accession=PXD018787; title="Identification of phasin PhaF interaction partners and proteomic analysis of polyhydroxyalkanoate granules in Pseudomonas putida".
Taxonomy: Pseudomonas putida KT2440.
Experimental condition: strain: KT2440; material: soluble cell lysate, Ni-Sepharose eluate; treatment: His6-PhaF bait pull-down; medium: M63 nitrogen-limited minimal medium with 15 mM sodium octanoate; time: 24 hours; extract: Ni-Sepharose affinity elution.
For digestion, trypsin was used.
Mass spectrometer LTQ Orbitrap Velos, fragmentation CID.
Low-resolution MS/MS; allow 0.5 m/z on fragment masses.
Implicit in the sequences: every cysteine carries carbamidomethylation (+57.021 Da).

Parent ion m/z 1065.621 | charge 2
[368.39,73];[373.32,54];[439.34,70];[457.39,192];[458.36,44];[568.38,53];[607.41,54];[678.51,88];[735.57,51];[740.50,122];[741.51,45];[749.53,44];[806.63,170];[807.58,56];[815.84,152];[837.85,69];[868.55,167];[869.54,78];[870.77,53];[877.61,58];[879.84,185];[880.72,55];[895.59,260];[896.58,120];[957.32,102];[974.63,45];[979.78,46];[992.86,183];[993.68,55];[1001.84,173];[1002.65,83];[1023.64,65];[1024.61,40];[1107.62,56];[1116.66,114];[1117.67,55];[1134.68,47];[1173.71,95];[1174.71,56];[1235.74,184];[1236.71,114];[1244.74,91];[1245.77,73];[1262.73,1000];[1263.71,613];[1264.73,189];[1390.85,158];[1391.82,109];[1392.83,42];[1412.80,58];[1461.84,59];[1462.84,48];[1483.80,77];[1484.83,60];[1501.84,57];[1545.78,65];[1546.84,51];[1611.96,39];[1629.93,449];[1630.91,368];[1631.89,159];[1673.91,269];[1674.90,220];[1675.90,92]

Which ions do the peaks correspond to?
1262.73: y14
1263.71: y14 M+1
1629.93: y18
1630.91: y18 M+1
1673.91: b18
895.59: y10
1674.90: b18 M+1
457.39: y5
879.84: y19 2+
1235.74: b13
992.86: b22 2+
868.55: b9
1390.85: y15
815.84: y18 2+
740.50: b8
896.58: y10 M+1
1236.71: b13 M+1
1391.82: y15 M+1
957.32: b21 2+
1244.74: y14-H2O
869.54: b9 M+1
439.34: y5-H2O
1023.64: y11
1545.78: b17
1461.84: y16
877.61: y10-H2O
1107.62: b12
373.32: b4
568.38: y6-NH3
1546.84: b17 M+1
1462.84: y16 M+1
979.78: y21 2+
741.51: b8 M+1
458.36: y5 M+1
1024.61: y11 M+1
1611.96: y18-H2O

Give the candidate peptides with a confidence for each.
  TAAEKPAAKPAAKPAAAKPAAAK, 0.99